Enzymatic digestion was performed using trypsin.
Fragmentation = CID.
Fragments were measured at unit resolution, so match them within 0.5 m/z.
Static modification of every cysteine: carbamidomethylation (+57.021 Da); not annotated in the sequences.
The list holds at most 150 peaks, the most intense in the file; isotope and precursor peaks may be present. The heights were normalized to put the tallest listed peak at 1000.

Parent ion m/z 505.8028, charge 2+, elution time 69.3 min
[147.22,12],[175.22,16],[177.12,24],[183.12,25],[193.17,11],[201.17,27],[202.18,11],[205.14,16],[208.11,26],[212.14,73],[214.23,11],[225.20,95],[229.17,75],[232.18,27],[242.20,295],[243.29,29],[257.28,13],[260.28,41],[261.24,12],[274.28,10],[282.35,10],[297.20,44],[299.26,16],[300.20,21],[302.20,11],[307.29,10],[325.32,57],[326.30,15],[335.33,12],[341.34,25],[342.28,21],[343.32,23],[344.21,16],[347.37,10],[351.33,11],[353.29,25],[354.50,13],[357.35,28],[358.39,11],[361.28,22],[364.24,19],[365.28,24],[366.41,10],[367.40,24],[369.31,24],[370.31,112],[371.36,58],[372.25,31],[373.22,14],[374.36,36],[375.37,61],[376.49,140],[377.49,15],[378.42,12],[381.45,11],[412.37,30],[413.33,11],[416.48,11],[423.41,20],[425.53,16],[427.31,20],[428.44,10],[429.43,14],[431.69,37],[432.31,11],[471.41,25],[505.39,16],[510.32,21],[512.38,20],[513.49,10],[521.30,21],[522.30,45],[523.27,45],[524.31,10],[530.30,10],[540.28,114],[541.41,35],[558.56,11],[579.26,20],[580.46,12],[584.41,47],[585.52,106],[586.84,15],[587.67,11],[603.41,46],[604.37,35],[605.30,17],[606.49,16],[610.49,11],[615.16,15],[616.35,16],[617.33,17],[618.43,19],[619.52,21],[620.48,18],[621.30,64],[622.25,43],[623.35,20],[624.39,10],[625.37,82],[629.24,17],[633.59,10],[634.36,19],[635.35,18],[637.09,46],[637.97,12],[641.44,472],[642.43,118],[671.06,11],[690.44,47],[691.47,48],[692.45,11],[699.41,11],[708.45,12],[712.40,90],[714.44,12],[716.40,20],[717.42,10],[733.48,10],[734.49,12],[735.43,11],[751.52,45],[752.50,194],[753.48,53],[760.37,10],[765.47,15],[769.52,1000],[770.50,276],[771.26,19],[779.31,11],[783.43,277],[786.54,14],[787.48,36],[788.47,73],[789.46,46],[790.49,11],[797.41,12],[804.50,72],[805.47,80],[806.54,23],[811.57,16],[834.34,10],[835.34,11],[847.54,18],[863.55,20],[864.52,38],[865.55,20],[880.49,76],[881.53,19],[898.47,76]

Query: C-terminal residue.
K, lysine.

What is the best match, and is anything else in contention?
LQQGLPNIK [99%]

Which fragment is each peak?
b2-NH3 = 225.20, b2 = 242.20, y2 = 260.28, b3-NH3 = 353.29, b3 = 370.31, y3 = 374.36, b4 = 427.31, y4 = 471.41, a5 = 512.38, b5-H2O = 522.30, b5 = 540.28, b5 iso1 = 541.41, y5 = 584.41, y6 = 641.44, y6 iso1 = 642.43, y7-NH3 = 752.50, y7-NH3 iso1 = 753.48, y7 = 769.52, y7 iso1 = 770.50, b8 = 864.52, b8 iso1 = 865.55, y8-NH3 = 880.49, y8-NH3 iso1 = 881.53